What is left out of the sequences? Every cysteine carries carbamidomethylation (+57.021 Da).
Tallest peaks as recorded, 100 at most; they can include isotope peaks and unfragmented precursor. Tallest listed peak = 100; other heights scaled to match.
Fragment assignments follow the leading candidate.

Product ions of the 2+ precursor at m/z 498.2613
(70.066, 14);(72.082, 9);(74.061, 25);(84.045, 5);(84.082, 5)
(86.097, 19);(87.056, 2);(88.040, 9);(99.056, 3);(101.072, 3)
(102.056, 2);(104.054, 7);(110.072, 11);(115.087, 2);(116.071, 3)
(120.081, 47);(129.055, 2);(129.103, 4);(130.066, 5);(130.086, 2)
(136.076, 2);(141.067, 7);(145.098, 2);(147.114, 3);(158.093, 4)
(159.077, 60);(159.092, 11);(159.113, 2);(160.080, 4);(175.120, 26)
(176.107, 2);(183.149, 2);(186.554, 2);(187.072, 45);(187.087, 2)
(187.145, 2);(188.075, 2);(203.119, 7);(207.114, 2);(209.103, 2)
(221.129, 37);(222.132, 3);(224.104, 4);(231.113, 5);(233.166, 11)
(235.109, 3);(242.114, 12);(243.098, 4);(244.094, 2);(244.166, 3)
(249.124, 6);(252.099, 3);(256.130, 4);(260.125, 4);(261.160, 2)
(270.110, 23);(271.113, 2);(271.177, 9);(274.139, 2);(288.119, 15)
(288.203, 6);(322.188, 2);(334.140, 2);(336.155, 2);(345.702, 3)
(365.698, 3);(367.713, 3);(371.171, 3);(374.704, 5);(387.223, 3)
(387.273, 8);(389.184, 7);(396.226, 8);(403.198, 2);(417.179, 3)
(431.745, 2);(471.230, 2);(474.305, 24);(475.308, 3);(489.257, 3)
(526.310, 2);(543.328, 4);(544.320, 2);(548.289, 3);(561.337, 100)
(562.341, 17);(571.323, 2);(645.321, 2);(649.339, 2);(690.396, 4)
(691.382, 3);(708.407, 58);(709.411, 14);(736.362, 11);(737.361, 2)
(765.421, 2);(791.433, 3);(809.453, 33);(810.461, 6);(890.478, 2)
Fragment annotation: [(175.120, "y1+ +R"), (288.203, "y2+ +L"), (387.273, "y3+ +V"), (474.305, "y4+ +S"), (561.337, "y5+ +S"), (708.407, "y6+ +F"), (809.453, "y7+ +T"), (187.072, "b2+ +DA"), (288.119, "b3+ +T"), (158.093, "y1-NH3+"), (271.177, "y2-NH3+"), (543.328, "y5-H2O+"), (690.396, "y6-H2O+"), (691.382, "y6-NH3+"), (345.702, "y6-H2O++"), (396.226, "y7-H2O++"), (431.745, "y8-H2O++"), (270.110, "b3-H2O+"), (417.179, "b4-H2O+"), (88.040, "a1+"), (159.077, "a2+"), (260.125, "a3+"), (489.257, "parent-H2O++"), (207.114, "internal FS-CO"), (221.129, "internal TF-CO"), (231.113, "internal TF-H2O"), (235.109, "internal FS"), (249.124, "internal TF"), (256.130, "internal SSV-H2O"), (274.139, "internal SSV"), (336.155, "internal TFS"), (387.223, "internal SSVL"), (72.082, "immonium V"), (74.061, "immonium T"), (86.097, "immonium L/I"), (120.081, "immonium F"), (160.080, "a2+ 13C"), (188.075, "b2+ 13C"), (222.132, "internal TF-CO 13C"), (271.113, "b3-H2O+ 13C"), (475.308, "y4+ 13C"), (562.341, "y5+ 13C"), (709.411, "y6+ 13C"), (810.461, "y7+ 13C")]
Best hit: DATFSSVLR [almost certain]
PTMs: none
Molecular formula: C43H70N12O15
Monoisotopic mass: 994.5084 Da
Error: -0.3 ppm
Bonds covered: 7 of 8
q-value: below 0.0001
Source protein: Uncharacterized protein (FUG_LOCUS306131, A0A2H3GWD6)
Position in protein: 321-329
Measured neutral mass: 994.508 Da

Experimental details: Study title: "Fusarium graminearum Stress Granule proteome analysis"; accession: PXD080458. Species: Fusarium graminearum. Experimental condition: extract: stress granule-enriched fraction. For digestion, trypsin was used. MS instrument: Q Exactive.